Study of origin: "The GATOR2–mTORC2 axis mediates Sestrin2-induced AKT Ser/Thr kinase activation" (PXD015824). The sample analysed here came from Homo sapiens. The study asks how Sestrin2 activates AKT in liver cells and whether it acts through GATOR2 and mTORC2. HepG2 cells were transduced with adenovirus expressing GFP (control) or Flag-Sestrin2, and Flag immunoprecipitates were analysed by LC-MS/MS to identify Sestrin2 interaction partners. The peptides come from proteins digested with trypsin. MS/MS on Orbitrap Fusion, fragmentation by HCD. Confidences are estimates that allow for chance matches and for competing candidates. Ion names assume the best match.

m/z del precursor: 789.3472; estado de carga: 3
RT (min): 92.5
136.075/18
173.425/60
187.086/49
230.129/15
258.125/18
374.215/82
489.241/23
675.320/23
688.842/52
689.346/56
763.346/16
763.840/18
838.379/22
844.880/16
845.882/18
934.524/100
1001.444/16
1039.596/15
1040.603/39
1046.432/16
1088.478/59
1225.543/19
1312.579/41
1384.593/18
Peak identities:
  374.215 y3
  489.241 y4
  675.320 y5
  838.379 y6
  1001.444 y7
  1088.478 y8
  1225.543 y9
  1312.579 y10
  763.346 y13++
  844.880 y14++
  258.125 b2
  1046.432 y17-NH3++
  230.129 a2
  136.075 imm Y
Assignment: AWQEYYAAASHSYYWN[Deamidated]AQR
Probability correct: 98%
Modifications: deamidation on N16
Share of listed intensity explained: 47%
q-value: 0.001
Protein match: Probable ATP-dependent RNA helicase DDX20 (DDX20, Q9UHI6)
Organism: Homo sapiens
Measured neutral mass: 2365.020 Da
Residues whose order the peaks leave open: A1-W2, Q3-Y5, A17-R19